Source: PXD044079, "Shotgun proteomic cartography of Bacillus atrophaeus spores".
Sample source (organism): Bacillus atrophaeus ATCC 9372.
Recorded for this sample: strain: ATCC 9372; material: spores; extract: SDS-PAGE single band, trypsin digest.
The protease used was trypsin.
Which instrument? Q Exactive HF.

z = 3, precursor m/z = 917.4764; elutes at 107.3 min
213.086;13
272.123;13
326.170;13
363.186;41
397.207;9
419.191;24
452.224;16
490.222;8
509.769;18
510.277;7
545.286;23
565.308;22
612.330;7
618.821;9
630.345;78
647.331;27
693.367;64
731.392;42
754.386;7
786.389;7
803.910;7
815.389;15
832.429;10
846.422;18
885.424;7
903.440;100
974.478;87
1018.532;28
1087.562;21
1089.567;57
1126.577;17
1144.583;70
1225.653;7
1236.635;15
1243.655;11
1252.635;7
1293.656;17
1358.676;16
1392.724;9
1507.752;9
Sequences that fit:
1) TAAHAIQPDIAFGVDVGIAGDTPGISEK, 90%
Mass error: +5.5 ppm | Bonds covered: 17 of 27 | Measured neutral mass: 2749.407 Da | Order taken from the database: T1-A5, P8-I10, P23-I25, S26-K28
Interpreted peaks: y3 +SEK (363.186); y6 +PGI (630.345); y7 +T (731.392); y8 +D (846.422); y9 +G (903.440); y10 +A (974.478); y11 +I (1087.562); y12 +G (1144.583); y13 +V (1243.655); y14 +D (1358.676); b5 (452.224); b6 +I (565.308); b7 +Q (693.367); b10 +PDI (1018.532); b10++ (509.769); b11 +A (1089.567); b11++ (545.286); b12 +F (1236.635); b12++ (618.821); b13 +G (1293.656); b13++ (647.331); b14 +V (1392.724); b15 +D (1507.752); b15++ (754.386); b16++ +V (803.910); b17++ +G (832.429); y6-H2O (612.330); y9-H2O (885.424); y12-H2O (1126.577); int PD (213.086); int GVD (272.123); int PDI (326.170); int PDIA (397.207); int FGVD (419.191)